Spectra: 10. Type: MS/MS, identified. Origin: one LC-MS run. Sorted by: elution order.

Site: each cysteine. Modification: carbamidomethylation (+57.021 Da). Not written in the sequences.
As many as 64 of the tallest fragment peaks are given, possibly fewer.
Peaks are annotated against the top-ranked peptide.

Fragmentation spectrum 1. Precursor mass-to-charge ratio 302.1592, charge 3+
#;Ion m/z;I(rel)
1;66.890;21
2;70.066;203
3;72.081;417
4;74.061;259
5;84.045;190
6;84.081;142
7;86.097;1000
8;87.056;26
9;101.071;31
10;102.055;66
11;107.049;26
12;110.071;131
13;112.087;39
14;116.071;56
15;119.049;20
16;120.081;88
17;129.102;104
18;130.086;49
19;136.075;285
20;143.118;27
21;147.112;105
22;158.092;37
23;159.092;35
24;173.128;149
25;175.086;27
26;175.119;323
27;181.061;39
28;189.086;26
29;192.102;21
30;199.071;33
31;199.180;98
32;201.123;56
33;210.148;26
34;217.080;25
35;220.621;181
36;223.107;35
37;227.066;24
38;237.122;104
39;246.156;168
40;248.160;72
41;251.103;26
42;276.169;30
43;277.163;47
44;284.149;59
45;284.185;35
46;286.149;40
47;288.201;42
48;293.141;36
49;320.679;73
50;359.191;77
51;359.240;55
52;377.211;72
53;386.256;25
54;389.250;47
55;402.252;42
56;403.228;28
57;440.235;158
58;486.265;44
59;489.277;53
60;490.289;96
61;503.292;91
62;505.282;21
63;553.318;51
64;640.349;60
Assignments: 175.12 y1 +R | 440.24 y3 +HQ | 220.62 y3(2+) | 553.32 y4 +L | 277.16 y4(2+) | 640.35 y5 +S | 320.68 y5(2+) | 158.09 y1-NH3 | 286.15 y2-NH3 | 74.06 a1 | 237.12 a2 | 173.13 internal SL-CO | 201.12 internal SL | 223.11 internal YS-CO | 251.10 internal YS | 84.05 immonium Q-NH3 | 86.10 immonium L/I | 101.07 immonium Q | 110.07 immonium H | 112.09 immonium R-NH3 | 136.08 immonium Y
Peptide matches:
1. TYSLHQR (95%)

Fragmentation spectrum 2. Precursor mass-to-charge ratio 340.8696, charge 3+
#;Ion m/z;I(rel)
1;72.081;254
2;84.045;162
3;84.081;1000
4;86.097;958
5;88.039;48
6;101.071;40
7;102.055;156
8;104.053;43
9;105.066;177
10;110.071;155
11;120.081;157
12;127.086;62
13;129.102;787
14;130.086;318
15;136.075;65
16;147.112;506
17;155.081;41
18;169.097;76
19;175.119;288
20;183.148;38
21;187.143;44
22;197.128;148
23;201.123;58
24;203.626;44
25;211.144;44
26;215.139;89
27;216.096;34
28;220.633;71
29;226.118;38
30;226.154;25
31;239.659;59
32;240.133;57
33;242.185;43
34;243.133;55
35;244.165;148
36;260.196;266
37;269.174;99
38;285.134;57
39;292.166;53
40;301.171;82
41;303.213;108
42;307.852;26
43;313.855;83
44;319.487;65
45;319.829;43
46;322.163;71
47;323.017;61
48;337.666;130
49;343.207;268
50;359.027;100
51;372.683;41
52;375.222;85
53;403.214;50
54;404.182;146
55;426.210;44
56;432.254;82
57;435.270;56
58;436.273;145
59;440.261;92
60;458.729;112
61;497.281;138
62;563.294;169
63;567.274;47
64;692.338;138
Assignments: 175.12 y1 +R | 343.21 y3 +PA | 440.26 y4 +P | 220.63 y4(2+) | 497.28 y5 +G | 240.13 b2-NH3 | 120.08 b2-H2O(2+) | 169.10 b3-NH3(2+) | 101.07 a1 | 72.08 immonium V | 84.05 immonium Q-NH3 | 84.08 immonium K-NH3
Peptide matches:
1. QKPAVGPPAR (90%)

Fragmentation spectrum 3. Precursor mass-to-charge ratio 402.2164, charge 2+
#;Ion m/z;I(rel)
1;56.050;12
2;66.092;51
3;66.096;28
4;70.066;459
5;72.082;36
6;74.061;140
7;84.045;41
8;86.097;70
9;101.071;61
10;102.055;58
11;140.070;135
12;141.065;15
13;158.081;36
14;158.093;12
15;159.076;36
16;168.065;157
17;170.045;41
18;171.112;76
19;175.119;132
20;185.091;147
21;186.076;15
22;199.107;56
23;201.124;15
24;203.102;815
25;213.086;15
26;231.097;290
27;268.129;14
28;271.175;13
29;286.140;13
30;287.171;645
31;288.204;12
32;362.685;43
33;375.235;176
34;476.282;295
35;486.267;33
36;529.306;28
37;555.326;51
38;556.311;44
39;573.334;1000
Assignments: 175.12 y1 +R | 288.20 y2 +I | 375.24 y3 +S | 476.28 y4 +T | 573.33 y5 +P | 287.17 y5(2+) | 231.10 b2 +TE | 158.09 y1-NH3 | 271.18 y2-NH3 | 555.33 y5-H2O | 556.31 y5-NH3 | 213.09 b2-H2O | 74.06 a1 | 203.10 a2 | 171.11 internal PT-CO | 199.11 internal PT | 201.12 internal SI | 268.13 internal PTS-H2O | 286.14 internal PTS | 70.07 immonium P | 84.05 immonium E-H2O | 86.10 immonium L/I | 102.06 immonium E
Peptide matches:
1. TEPTSIR (99%)

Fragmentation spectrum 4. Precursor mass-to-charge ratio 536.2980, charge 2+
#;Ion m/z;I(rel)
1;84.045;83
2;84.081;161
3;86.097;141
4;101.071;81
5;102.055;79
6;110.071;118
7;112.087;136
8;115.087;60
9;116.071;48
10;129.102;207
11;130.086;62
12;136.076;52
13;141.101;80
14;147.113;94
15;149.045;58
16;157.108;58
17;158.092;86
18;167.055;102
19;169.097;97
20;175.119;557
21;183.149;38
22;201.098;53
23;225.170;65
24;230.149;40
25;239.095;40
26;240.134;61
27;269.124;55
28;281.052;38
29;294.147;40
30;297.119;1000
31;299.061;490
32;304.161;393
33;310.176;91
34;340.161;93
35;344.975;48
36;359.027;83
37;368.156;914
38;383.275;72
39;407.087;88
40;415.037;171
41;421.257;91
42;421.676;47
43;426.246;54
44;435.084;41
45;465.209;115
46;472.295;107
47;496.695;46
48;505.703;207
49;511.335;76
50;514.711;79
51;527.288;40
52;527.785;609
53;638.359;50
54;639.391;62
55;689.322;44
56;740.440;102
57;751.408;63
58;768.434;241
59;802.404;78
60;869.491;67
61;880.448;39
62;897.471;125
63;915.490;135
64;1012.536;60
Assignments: 175.12 y1 +R | 304.16 y2 +E | 689.32 y5 +QQE | 802.40 y6 +L | 915.49 y7 +L | 383.28 b3 +RLL | 511.34 b4 +Q | 639.39 b5 +Q | 768.43 b6 +E | 897.47 b7 +E | 157.11 y1-H2O | 158.09 y1-NH3 | 751.41 b6-NH3 | 880.45 b7-NH3 | 740.44 a6 | 527.29 p-H2O(2+) | 527.79 p-NH3(2+) | 84.05 immonium E-H2O | 86.10 immonium L/I | 101.07 immonium Q | 102.06 immonium E | 112.09 immonium R-NH3
Peptide matches:
1. RLLQQEER (99%)

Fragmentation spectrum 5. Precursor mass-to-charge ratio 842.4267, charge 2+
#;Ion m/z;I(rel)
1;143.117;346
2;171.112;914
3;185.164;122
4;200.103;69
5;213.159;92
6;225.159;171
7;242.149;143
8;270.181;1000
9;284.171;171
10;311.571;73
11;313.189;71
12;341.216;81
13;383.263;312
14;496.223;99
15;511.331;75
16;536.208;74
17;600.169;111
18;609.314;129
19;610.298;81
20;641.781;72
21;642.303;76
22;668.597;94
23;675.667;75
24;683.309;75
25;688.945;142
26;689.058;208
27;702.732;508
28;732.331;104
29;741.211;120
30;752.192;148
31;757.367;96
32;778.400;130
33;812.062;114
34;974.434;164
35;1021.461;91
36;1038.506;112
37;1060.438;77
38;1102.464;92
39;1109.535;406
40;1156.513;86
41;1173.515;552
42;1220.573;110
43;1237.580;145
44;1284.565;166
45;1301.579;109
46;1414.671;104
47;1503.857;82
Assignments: 284.17 y2 +HK | 732.33 y6 | 974.43 y8 +NQ | 1173.52 y10 +AQ | 1301.58 y11 +Q | 1414.67 y12 +L | 757.37 y13(2+) +V | 171.11 b2 +AV | 270.18 b3 +V | 383.26 b4 +L | 1109.54 y10-CH4SO | 1156.51 y10-NH3 | 1284.57 y11-NH3 | 143.12 a2 | 185.16 internal VL-CO | 200.10 internal QA | 213.16 internal VL | 242.15 internal LQ | 341.22 internal VLQ
Peptide matches:
1. AVVLQAQNQM(ox)TEAHK (99%)

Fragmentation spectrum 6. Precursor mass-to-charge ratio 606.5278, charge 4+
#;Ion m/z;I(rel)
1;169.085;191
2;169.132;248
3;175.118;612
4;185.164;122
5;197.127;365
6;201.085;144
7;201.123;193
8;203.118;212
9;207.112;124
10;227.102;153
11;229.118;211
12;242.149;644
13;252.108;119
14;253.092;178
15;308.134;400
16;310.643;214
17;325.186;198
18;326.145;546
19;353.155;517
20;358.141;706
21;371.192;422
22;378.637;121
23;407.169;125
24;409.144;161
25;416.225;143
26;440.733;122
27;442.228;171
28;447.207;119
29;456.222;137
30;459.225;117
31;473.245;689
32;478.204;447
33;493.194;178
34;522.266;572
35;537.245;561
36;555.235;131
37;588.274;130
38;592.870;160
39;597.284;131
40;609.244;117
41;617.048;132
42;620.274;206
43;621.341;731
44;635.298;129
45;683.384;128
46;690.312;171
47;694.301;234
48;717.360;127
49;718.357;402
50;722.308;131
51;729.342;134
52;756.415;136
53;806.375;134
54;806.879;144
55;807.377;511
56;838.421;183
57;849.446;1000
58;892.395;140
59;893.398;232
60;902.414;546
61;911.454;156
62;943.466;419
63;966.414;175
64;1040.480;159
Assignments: 175.12 y1 +R | 537.25 y5 | 966.41 y9 | 722.31 y13(2+) | 326.15 b3 +TSH | 522.27 b5 +PV | 621.34 b6 +V | 849.45 b8 +ID | 729.34 b13(2+) | 806.38 b15(2+) +PG | 473.25 y5-CH4SO | 902.41 y9-CH4SO | 690.31 y13-CH4SO(2+) | 1040.48 y19-H2O(2+) | 308.13 b3-H2O | 416.23 b8-H2O(2+) | 358.14 internal MPE | 459.23 internal VIDM | 478.20 internal PEHN | 806.88 b15(2+)+i
Peptide matches:
1. TSHPVVIDMPEHNPGQM(ox)GGTM(ox)R (90%)

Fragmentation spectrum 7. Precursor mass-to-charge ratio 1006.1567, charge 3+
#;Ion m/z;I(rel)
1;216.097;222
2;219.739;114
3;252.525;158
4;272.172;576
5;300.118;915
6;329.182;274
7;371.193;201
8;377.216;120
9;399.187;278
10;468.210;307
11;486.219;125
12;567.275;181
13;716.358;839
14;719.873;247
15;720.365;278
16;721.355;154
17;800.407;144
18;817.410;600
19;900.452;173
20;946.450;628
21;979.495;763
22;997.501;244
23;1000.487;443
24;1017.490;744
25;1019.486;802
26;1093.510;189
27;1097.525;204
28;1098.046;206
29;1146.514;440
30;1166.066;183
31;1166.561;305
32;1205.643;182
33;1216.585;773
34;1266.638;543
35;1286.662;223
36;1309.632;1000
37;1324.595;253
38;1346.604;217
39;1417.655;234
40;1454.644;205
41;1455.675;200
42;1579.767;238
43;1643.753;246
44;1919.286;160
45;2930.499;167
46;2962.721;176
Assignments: 716.36 y6 | 817.41 y7 +T | 946.45 y8 +E | 1017.49 y9 +A | 1146.51 y10 +E | 1346.60 y12 +EA | 1417.66 y13 +A | 1643.75 y15 +PE | 1019.49 y19(2+) | 1097.53 y20(2+) +R | 1166.07 y21(2+) +H | 1216.59 y22(2+) +T | 1309.63 y24(2+) +SV | 300.12 b3 +(ac)-AAD | 399.19 b4 +V | 486.22 b5 +S | 979.50 b9 | 1286.66 b12 +PPL | 800.41 b15(2+) +SPE | 900.45 b17(2+) +AE | 1000.49 b19(2+) +AE | 468.21 b5-H2O | 567.28 b6-H2O | 371.19 a4 | 1166.56 y21(2+)+i
Peptide matches:
1. (ac)-AADVSVTHRPPLSPEAEAEAETPETVDR (99%)

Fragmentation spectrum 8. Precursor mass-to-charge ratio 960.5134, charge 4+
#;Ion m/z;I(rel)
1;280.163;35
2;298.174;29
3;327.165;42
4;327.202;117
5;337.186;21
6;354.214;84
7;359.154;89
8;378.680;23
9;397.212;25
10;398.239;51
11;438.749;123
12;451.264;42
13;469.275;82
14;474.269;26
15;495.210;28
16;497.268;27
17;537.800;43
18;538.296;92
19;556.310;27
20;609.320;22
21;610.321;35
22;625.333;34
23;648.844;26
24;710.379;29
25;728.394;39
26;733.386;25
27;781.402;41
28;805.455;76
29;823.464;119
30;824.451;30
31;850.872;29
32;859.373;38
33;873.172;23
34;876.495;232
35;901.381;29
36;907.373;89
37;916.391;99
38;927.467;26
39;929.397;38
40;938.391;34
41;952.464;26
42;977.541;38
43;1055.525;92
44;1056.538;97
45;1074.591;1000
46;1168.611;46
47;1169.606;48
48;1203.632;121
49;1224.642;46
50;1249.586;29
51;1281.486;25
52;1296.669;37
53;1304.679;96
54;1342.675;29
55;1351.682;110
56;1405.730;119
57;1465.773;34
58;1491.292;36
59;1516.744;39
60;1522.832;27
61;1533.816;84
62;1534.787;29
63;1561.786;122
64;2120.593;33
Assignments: 451.26 y3 +YIR | 876.50 y7 | 438.75 y7(2+) | 977.54 y8 +T | 1074.59 y9 +P | 537.80 y9(2+) | 1203.63 y10 +E | 1304.68 y11 +T | 1405.73 y12 +T | 327.20 b3 +VVQ | 398.24 b4 +A | 469.28 b5 +A | 556.31 b6 +S | 728.39 b8 +AT | 1516.74 y13-NH3 | 1342.68 y23-NH3(2+) | 538.30 b6-H2O | 610.32 b7-NH3 | 710.38 b8-H2O | 823.46 b9-H2O | 824.45 b9-NH3 | 280.16 internal PTV-H2O | 298.17 internal PTV | 327.17 internal PTQ | 354.21 internal PQK
Peptide matches:
1. VVQAASATLPTVPQKPSQNFQIQTTEPTPTQVYIR (90%)

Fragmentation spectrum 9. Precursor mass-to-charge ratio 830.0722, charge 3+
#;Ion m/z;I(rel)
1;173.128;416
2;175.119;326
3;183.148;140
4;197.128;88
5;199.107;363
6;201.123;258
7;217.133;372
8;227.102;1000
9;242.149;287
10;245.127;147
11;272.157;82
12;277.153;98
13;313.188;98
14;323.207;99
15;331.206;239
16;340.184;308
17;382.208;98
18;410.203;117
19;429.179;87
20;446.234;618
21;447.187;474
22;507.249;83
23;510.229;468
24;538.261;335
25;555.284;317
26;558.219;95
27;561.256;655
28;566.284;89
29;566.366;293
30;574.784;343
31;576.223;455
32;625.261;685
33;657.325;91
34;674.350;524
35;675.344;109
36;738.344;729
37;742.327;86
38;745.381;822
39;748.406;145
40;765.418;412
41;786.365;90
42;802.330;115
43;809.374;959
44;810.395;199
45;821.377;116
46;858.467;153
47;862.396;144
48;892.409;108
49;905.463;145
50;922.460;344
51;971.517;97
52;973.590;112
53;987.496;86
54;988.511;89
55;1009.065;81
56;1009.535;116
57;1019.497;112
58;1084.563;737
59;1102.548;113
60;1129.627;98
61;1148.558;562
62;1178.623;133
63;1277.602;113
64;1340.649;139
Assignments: 175.12 y1 +R | 510.23 y4 +STM(ox) | 625.26 y5 +D | 738.34 y6 +L | 809.37 y7 +A | 922.46 y8 +L | 1148.56 y10 +PE | 574.78 y10(2+) | 1277.60 y11 +E | 862.40 y15(2+) | 242.15 b3 +GLA | 313.19 b4 +A | 555.28 b6 +NQ | 765.42 b8 +PL | 1009.54 b10 +PF | 1340.65 b13 +SDE | 446.23 y4-CH4SO | 674.35 y6-CH4SO | 745.38 y7-CH4SO | 858.47 y8-CH4SO | 1084.56 y10-CH4SO | 410.20 b5-NH3 | 538.26 b6-NH3 | 748.41 b8-NH3 | 340.18 internal PEL | 447.19 internal PFSD | 657.33 internal PLPFSD
Peptide matches:
1. GLAANQPLPFSDEPELALDSTM(ox)R (99%)

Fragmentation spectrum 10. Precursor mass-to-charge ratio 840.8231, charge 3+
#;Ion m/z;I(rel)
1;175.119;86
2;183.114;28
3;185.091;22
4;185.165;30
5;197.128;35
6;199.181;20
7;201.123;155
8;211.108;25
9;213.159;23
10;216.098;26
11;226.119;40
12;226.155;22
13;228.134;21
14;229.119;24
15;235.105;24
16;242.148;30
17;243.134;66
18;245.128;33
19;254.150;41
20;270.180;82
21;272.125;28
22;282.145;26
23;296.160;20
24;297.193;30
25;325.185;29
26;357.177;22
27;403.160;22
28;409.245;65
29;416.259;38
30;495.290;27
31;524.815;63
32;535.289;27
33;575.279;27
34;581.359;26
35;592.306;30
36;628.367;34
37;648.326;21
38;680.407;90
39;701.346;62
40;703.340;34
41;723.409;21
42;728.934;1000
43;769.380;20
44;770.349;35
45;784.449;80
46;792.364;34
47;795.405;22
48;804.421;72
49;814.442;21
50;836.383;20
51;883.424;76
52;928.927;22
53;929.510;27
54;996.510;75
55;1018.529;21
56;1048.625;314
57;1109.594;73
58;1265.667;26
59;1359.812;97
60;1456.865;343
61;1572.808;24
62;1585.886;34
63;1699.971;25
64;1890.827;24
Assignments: 175.12 y1 +R | 1048.63 y9 | 524.82 y9(2+) | 581.36 y10(2+) +L | 1359.81 y12 +PT | 680.41 y12(2+) | 1456.87 y13 +P | 728.93 y13(2+) | 1585.89 y14 +E | 229.12 b2 +EV | 357.18 b4 +AG | 723.41 b8 | 784.45 y14-H2O(2+) | 211.11 b2-H2O | 282.15 b3-H2O | 535.29 b6-H2O | 592.31 b7-H2O | 201.12 a2 | 185.17 internal LV-CO | 197.13 internal PV | 213.16 internal LV | 226.12 internal AGP | 228.13 internal VAG | 243.13 internal LE | 254.15 internal GPV | 270.18 internal VGL | 296.16 internal PPT | 325.19 internal VAGP | 409.25 internal PPTL
Peptide matches:
1. EVAGPVGLVLEPPTLPLHQALTLR (90%)

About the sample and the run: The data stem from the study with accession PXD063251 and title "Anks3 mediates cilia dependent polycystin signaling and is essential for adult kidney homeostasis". The sample was taken from Mus musculus. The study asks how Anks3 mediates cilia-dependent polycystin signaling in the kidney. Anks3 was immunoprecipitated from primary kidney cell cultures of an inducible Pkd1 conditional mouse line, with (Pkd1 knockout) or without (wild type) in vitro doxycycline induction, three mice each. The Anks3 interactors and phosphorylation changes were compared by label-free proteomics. Protease used: trypsin. The data come from Q Exactive Plus.